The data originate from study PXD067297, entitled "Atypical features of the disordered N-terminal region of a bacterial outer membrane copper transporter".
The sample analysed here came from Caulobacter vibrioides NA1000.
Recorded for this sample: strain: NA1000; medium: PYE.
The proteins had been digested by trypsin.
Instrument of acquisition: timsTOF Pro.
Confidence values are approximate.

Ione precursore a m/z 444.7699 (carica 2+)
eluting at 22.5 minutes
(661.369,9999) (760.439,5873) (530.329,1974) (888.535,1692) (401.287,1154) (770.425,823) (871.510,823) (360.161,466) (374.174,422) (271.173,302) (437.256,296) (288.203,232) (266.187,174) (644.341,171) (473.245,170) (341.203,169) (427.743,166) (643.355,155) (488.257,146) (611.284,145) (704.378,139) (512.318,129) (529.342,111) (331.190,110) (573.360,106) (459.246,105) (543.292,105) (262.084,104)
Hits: {"KVMEILR": 0.99}
Calculated mass: 887.5263 Da
Precursor mass error: -1.1 ppm
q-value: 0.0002
Protein match: Phosphonates import ATP-binding protein PhnC (phnC, Q9AB70)
Location: 191-197
Species: Caulobacter vibrioides
Assignments:
661.369: y5+
760.439: y6+
530.329: y4+
888.535: parent+
401.287: y3+
360.161: internal VME
374.174: internal MEI
271.173: y2-NH3+
288.203: y2+
644.341: y5-NH3+
473.245: internal VMEI
341.203: b3-H2O+
643.355: y5-H2O+
488.257: b4+
512.318: y4-H2O+
331.190: y5++